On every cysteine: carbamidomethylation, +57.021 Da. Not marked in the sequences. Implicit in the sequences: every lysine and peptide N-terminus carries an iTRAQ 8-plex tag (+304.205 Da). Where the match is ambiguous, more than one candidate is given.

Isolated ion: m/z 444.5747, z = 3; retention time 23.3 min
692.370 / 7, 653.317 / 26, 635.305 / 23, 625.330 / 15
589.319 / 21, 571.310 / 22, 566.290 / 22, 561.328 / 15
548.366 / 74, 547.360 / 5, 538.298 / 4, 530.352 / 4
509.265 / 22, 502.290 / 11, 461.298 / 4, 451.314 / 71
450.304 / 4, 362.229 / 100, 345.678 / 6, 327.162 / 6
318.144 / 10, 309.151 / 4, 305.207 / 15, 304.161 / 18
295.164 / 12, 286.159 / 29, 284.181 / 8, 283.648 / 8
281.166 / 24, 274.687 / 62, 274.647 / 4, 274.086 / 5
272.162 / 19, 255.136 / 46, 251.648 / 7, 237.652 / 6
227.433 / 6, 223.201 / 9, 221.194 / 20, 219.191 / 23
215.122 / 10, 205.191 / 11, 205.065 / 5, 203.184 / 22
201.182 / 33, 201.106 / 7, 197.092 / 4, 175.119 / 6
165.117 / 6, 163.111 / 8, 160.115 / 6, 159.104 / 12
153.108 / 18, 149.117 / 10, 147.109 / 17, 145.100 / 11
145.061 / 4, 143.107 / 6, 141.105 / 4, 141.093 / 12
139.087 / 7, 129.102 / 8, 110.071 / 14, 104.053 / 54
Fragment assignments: 451.314 -> y1; 548.366 -> y2; 274.687 -> y2 2+; 362.229 -> b1; 509.265 -> b2; 566.290 -> b3; 653.317 -> b4; 502.290 -> b3-CH4SO; 589.319 -> b4-CH4SO; 635.305 -> b4-H2O; 145.061 -> int GS; 205.065 -> int M[+15.9949]G; 104.053 -> imm M
Proposed sequence: GM[+15.9949]GSMPK
Chance of being right: 90%
Modified residues: oxidation on M2; Bonds covered: 6 of 6; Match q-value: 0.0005; Observed mass: 1330.702 Da; Order taken from the database: none

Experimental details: The biological material was derived from Capra hircus. Conditions of this sample: strain: Anhui white goat; material: ovary; itraq mix: prepubertal and pubertal ovaries. Proteins were subjected to digestion with trypsin. Analysis was carried out on Q Exactive HF.